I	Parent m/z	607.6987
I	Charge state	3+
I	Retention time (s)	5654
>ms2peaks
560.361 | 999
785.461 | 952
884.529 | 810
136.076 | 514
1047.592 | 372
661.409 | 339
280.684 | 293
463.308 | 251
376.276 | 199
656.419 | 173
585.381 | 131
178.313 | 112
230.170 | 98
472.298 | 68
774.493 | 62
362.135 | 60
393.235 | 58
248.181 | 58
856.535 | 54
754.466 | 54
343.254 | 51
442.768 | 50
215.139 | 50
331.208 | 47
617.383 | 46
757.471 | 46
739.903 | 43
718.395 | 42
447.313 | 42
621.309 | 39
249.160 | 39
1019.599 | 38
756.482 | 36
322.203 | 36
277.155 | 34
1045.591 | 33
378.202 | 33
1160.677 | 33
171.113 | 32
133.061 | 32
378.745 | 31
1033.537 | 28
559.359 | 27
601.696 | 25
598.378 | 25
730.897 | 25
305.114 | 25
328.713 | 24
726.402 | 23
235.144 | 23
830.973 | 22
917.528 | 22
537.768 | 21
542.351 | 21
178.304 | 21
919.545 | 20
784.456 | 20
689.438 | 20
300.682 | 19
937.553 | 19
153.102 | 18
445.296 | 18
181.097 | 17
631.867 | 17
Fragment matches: {"y1": 376.276, "y2": 463.308, "y3": 560.361, "y3++": 280.684, "y4": 661.409, "y4++": 331.208, "y5": 774.493, "y6": 937.553, "b1": 343.254, "b2": 472.298, "b3": 585.381, "b4": 656.419, "b5": 785.461, "b6": 884.529, "b7": 1047.592, "b8": 1160.677, "y2-H2O": 445.296, "y3-H2O": 542.351, "y4-H2O++": 322.203, "y5-H2O": 756.482, "y5-NH3": 757.471, "y5-H2O++": 378.745, "y6-H2O": 919.545, "y7-NH3": 1019.599, "a6": 856.535, "precursor-H2O+++": 601.696, "internal-LT": 215.139, "internal-YL-CO": 249.160, "internal-YL": 277.155, "internal-YLT": 378.202, "imm Y": 136.076, "whole tag": 230.170}
Peptide: [TMT6plex]-LELAEVYLTPSK[TMT6plex]
Certainty: 99%
Modifications: a TMT 6/10/11-plex tag on the N-terminus and a TMT 6/10/11-plex tag on K12 | Calculated mass: 1820.0701 Da | Source protein: Proteasome subunit alpha type-4-A (PAC1, O81148) | Protein positions: 210-221 | Protein's organism: Arabidopsis thaliana | Neutral mass: 1820.074 Da | Order not shown by the fragments: none

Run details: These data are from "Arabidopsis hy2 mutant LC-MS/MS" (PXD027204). This one is from Arabidopsis thaliana. Recorded for this sample: strain: Col-4; material: seedlings; genotype: wild type; medium: half-strength Murashige and Skoog, 1% sucrose, agar; fraction: 5. Protein digestion was performed with trypsin. Instrument: Orbitrap Fusion Lumos (fragmentation by HCD).